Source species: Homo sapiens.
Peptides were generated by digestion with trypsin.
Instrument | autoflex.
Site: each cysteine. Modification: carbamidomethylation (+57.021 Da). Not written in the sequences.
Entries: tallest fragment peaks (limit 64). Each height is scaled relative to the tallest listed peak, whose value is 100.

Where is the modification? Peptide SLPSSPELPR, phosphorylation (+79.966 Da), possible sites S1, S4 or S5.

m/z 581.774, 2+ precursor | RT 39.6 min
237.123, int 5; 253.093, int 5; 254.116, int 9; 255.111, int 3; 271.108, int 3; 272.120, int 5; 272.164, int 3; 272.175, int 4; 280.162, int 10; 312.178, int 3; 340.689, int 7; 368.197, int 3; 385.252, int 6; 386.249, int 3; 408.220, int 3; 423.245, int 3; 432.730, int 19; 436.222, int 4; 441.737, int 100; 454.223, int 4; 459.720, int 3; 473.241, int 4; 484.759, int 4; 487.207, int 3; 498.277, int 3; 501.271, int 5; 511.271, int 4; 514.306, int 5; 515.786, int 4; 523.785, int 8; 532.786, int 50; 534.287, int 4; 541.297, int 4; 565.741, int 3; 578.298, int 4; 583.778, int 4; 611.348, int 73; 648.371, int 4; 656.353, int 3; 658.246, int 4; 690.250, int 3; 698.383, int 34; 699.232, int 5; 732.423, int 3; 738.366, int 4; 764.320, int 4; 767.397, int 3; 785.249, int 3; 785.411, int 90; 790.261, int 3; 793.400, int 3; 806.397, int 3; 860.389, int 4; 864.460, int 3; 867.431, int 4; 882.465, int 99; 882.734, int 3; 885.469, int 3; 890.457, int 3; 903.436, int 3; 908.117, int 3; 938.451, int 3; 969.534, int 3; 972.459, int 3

The site that agrees with y(8)++ at 441.737, y(7) at 785.411 and y(8) at 882.465 is S1 and not S4. Checked against y(8)++ at 441.737, y(7) at 785.411 and y(8) at 882.465: S1 fits, no fit for S5. With the modification at S1, the peptide reads S[Phospho]LPSSPELPR.

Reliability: near certain, 99%
Peak annotations: 272.175 y(2) | 385.252 y(3) | 611.348 y(5) | 698.383 y(6) | 785.411 y(7) | 882.465 y(8) | 441.737 y(8)++ | 498.277 y(9)++ | 340.689 y(6)-H2O++ | 767.397 y(7)-H2O | 864.460 y(8)-H2O | 432.730 y(8)-H2O++ | 280.162 b(3)-H3PO4 | 454.223 b(5)-H3PO4 | 793.400 b(8)-H3PO4 | 890.457 b(9)-H3PO4 | 253.093 a(2) | 532.786 parent-H3PO4++